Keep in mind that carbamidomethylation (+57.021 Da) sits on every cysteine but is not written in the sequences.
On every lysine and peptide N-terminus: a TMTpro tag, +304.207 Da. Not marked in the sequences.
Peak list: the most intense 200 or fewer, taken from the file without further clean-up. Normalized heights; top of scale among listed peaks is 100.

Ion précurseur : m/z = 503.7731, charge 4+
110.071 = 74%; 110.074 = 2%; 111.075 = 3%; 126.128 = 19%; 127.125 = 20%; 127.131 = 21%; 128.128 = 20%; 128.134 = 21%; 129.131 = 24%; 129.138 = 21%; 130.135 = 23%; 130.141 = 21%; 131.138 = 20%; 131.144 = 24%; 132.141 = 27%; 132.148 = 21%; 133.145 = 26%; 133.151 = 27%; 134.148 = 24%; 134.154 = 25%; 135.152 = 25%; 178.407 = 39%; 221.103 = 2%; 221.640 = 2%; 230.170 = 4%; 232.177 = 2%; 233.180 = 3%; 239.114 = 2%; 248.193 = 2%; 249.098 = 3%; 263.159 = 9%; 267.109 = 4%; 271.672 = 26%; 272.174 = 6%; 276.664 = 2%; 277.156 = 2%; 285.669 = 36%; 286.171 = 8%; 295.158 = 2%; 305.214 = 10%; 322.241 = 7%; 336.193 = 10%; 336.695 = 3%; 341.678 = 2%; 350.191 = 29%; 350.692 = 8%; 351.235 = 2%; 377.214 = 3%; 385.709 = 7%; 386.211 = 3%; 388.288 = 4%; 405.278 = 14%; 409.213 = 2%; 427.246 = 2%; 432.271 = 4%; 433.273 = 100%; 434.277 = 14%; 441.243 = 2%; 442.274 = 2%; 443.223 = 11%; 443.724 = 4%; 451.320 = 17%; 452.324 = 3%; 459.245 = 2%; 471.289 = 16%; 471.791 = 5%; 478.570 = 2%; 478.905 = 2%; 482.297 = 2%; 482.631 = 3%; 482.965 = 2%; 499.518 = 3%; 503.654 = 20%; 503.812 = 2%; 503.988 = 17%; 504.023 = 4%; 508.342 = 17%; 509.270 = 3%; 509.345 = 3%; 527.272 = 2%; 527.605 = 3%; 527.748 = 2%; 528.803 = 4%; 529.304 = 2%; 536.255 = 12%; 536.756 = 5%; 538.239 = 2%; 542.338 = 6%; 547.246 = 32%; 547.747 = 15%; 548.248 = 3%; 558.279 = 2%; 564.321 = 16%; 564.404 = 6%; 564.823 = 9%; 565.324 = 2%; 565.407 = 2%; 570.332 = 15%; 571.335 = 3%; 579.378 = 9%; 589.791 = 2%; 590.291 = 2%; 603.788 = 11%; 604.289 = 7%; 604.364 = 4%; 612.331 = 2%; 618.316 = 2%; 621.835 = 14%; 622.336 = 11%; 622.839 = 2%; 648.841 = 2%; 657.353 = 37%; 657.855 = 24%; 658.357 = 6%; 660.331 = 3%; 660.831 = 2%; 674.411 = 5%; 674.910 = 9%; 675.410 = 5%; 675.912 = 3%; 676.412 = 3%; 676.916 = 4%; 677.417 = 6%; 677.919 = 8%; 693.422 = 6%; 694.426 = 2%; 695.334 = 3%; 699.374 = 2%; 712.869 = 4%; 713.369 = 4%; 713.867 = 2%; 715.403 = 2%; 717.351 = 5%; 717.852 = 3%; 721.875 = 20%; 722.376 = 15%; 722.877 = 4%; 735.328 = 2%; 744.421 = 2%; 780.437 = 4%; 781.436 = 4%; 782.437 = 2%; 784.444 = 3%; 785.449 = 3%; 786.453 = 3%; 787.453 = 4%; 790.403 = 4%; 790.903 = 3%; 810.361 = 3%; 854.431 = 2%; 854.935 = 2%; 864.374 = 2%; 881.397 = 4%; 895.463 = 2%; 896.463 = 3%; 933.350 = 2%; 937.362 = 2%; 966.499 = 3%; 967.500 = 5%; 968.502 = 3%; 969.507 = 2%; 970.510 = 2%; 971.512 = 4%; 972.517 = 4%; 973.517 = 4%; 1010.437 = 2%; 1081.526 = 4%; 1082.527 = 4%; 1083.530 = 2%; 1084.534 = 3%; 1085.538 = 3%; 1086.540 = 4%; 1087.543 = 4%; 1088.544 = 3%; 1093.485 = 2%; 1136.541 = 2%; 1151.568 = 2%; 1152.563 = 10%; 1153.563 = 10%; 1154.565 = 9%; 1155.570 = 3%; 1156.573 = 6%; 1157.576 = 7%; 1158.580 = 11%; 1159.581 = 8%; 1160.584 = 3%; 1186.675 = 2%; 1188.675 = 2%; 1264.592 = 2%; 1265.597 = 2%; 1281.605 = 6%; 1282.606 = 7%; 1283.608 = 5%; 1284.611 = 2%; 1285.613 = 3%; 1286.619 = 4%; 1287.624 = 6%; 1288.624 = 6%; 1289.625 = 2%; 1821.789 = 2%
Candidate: QHEADADLINAGK plus a sodium ion in place of a proton (+21.982 Da), site not determined, probability 0.90
Protein's organism: Homo sapiens
Precursor neutral mass: 2011.063 Da
What each peak is: b1 433.273 | imm. H 110.071 | y10++ 657.353 | b2++ 285.669 | b7++ 547.246 | b3++ 350.191 | reporter ion 132.141 | reporter ion 133.151 | reporter ion 133.145 | reporter ion 135.152 | reporter ion 134.154 | reporter ion 129.131 | reporter ion 131.144 | y10++ iso1 657.855 | reporter ion 134.148 | reporter ion 130.135 | reporter ion 128.134 | reporter ion 129.138 | reporter ion 130.141 | reporter ion 132.148 | reporter ion 127.131 | reporter ion 127.125 | y11++ 721.875 | reporter ion 131.138 | reporter ion 128.128 | reporter ion 126.128 | y1 451.320 | y2 508.342 | y8++ 564.321 | b7++ iso1 547.747 | y11++ iso1 722.376 | b2 570.332 | a1 405.278 | b1 iso1 434.277 | y9++ 621.835 | b8++ 603.788 | b5++ 443.223 | y9++ iso1 622.336 | tag ion 305.214 | y8++ iso1 564.823 | y3 579.378 | b2++ iso1 286.171 | b3++ iso1 350.692 | b4++ 385.709 | b8++ iso1 604.289 | y4 693.422 | y10++ iso2 658.357 | a2 542.338 | y4-H2O 675.410 | b10++ 717.351 | y11++ iso2 722.877 | y11-H2O++ 712.869 | b5++ iso1 443.724 | y11-H2O++ iso1 713.369 | internal-HE 267.109 | y7++ 528.803 | y12++ 790.403 | y2 iso1 509.345 | imm. H iso1 111.075 | b7++ iso2 548.248 | internal-HE-H2O 249.098 | y4-H2O iso1 676.412 | b2 iso1 571.335 | precursor-NH3++++ 499.518 | y12+++ iso1 527.605 | b4++ iso1 386.211 | y1 iso1 452.324 | y12++ iso1 790.903 | b10++ iso1 717.852 | b9++ 660.331 | internal-HE-CO 239.114 | b7 1093.485 | b7-H2O++ 538.239 | y9++ iso2 622.839 | y7++ iso1 529.304 | b2-NH3++ 277.156 | b3-NH3++ 341.678 | b2-H2O++ 276.664 | b9++ iso1 660.831 | y8++ iso2 565.324 | b3 699.374 | y4 iso1 694.426 | y12+++ 527.272 | y11-H2O++ iso2 713.867 | y10-NH3++ 648.841

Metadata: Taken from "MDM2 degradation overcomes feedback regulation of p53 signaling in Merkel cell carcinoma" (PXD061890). The biological source of the sample is Homo sapiens. Peptides were generated by digestion with trypsin. Fragment spectra were generated by HCD and measured on Orbitrap Fusion Lumos.